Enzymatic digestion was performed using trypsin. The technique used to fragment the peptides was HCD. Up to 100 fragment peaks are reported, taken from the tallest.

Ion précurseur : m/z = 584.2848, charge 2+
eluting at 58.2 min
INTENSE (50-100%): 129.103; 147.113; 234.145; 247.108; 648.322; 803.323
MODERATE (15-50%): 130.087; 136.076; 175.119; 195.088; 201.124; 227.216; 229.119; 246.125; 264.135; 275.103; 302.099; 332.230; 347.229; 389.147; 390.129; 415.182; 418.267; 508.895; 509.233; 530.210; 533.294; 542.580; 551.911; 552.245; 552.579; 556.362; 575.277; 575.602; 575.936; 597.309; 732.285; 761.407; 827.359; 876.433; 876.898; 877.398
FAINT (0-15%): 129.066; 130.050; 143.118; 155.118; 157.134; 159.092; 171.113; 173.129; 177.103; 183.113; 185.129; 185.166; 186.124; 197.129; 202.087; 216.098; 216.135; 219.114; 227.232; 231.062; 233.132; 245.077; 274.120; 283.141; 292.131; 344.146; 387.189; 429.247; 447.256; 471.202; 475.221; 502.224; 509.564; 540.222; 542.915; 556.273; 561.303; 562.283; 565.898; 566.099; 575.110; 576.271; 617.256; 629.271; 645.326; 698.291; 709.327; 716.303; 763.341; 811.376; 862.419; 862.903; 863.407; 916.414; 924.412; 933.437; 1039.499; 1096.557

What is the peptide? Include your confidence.
QYDIDDAISK - very likely

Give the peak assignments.
129.103  y1-H2O
130.087  y1-NH3
136.076  imm(Y)
147.113  y1
216.135  y2-H2O
234.145  y2
264.135  a2
274.120  b2-H2O
275.103  b2-NH3
292.131  b2
302.099  internal DDA
344.146  internal DID
347.229  y3
387.189  internal DAIS
389.147  b3-H2O
390.129  b3-NH3
415.182  internal IDDA
418.267  y4
533.294  y5
575.277  precursor-H2O(2+)
617.256  b5-H2O
648.322  y6
732.285  b6-H2O
761.407  y7
803.323  b7-H2O
876.433  y8
916.414  b8-H2O
1039.499  y9

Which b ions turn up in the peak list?
b2.